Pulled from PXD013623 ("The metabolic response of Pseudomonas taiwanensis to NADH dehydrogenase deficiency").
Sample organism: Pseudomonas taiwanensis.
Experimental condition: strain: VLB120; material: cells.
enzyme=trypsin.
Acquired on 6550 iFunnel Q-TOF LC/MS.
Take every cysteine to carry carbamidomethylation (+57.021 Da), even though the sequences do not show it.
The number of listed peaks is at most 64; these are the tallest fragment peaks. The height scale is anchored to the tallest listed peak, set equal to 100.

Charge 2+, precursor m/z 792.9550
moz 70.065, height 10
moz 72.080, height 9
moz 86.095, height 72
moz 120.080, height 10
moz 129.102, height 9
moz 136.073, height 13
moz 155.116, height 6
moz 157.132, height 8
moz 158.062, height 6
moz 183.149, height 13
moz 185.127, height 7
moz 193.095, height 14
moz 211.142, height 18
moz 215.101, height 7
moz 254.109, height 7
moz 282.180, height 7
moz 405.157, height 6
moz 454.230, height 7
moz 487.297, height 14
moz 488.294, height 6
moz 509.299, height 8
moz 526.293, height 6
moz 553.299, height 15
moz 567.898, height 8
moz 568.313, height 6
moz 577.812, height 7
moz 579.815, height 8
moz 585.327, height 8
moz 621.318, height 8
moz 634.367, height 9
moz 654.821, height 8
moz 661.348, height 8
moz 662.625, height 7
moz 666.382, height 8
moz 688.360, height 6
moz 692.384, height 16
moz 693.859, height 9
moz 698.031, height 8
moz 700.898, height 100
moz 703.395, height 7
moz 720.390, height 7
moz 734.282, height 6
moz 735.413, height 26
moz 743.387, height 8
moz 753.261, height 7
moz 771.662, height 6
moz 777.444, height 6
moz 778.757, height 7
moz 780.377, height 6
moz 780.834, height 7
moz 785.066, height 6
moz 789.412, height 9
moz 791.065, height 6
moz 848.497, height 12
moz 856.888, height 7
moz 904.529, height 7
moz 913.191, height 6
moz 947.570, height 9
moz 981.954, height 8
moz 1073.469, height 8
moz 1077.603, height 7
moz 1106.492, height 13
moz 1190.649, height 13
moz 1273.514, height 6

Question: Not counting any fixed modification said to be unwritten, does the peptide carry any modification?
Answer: No, nothing to report.

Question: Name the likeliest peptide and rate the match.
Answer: {"ALPLNEVLTFLQAR": "high, 99%"}

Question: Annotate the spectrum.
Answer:
immonium P: 70.065
immonium V: 72.080
immonium L/I: 86.095
immonium F: 120.080
a(2): 157.132
int(LP-CO): 183.149
b(2): 185.127
int(LP): 211.142
b(3): 282.180
int(PLNE): 454.230
y(4): 487.297
int(PLNEV): 553.299
b(6)-NH3: 621.318
y(5): 634.367
int(PLNEVL): 666.382
y(12)-NH3^2: 692.384
y(12)^2: 700.898
b(7)-NH3: 720.390
y(6): 735.413
y(7): 848.497
y(8): 947.570
y(10): 1190.649